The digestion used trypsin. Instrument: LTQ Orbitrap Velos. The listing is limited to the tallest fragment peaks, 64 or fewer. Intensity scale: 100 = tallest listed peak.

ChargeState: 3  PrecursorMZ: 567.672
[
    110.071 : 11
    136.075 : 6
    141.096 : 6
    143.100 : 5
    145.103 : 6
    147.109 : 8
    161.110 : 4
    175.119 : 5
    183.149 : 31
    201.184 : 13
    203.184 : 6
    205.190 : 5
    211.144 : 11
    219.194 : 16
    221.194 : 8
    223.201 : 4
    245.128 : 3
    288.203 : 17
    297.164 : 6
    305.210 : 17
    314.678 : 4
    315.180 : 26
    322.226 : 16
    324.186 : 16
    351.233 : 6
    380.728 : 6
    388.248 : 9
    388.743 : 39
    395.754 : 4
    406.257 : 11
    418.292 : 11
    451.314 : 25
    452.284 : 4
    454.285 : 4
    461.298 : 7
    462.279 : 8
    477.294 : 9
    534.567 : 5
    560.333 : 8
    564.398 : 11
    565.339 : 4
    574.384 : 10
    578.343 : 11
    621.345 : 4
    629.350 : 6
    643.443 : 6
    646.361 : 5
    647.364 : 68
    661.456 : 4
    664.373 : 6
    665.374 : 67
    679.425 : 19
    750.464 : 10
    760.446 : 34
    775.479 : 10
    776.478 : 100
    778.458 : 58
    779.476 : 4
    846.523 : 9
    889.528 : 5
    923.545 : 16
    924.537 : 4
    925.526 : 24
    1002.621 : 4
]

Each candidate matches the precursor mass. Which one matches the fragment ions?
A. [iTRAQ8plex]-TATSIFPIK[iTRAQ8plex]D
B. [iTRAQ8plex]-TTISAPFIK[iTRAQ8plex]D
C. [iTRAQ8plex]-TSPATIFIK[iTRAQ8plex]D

[iTRAQ8plex]-TATSIFPIK[iTRAQ8plex]D, labeled A.

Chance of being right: 0.99
Peak identities:
- 679.425: y3
- 776.478: y4
- 388.743: y4^2
- 923.545: y5
- 462.279: y5^2
- 406.257: b1
- 477.294: b2
- 578.343: b3
- 665.374: b4
- 778.458: b5
- 925.526: b6
- 560.333: b3-18
- 647.364: b4-18
- 760.446: b5-18
- 775.479: b9-18^2
- 750.464: a5
- 183.149: int PI-28
- 211.144: int PI
- 245.128: int FP
- 643.443: int PIK[iTRAQ8plex]
- 305.210: intact tag